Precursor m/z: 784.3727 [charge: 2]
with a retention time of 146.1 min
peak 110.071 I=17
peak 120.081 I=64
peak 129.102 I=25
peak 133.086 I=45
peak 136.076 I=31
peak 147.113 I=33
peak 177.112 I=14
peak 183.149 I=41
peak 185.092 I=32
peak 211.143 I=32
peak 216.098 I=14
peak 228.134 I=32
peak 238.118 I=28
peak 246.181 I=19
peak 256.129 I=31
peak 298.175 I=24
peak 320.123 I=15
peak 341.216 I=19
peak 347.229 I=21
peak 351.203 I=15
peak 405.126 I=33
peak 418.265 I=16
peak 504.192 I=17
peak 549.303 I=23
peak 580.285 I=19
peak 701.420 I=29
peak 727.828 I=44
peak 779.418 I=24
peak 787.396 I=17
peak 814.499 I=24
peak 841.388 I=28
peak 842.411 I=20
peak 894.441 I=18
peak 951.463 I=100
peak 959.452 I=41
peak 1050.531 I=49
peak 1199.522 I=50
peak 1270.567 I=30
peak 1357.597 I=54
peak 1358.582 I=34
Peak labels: y1 +K (147.113), y2 +V (246.181), y3 +T (347.229), y4 +A (418.265), y5 +M (549.303), y7 +MV (779.418), y8 +D (894.441), y9 +G (951.463), y10 +V (1050.531), y11 +C[+45.9877] (1199.522), y12 +A (1270.567), y13 +S (1357.597), y14++ +P (727.828), b2 +LP (211.143), b3 +S (298.175), y1-H2O (129.102), b4-H2O (351.203), a2 (183.149), int. PS (185.092), int. PSA-H2O (238.118), int. PSA (256.129), int. PSAC[+45.9877] (405.126), int. PSAC[+45.9877]V (504.192)
Top hit: LPSAC[+45.9877]VGDMVMATVK
Match confidence: 90%
Alternative assignments: n/a
Neutral mass: 1566.731 Da

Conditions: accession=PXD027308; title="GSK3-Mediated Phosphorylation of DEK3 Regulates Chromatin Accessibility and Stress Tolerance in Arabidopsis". Biological source: Arabidopsis thaliana. Proteolytic enzyme: trypsin. The fragmentation method was HCD, and the measurements were made on Q Exactive.